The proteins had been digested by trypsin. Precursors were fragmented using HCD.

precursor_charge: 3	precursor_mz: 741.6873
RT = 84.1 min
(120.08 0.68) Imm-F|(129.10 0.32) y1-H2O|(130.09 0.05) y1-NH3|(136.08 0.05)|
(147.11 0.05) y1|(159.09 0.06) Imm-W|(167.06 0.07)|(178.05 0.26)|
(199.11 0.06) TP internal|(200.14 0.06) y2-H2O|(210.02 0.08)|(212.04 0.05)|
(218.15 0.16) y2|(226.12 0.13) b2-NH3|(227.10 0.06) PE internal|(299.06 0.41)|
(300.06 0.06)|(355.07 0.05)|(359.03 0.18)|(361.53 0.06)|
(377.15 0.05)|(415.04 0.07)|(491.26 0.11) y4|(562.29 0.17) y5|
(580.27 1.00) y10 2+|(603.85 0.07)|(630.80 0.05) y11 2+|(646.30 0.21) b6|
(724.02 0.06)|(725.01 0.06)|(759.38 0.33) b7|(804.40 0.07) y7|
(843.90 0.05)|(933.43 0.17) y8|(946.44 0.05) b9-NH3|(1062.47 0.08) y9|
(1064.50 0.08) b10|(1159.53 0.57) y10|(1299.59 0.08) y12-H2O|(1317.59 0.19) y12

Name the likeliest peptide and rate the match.
NKMASNIFGTPEENQASWAK
Estimated confidence: 99%
Close rivals: nothing close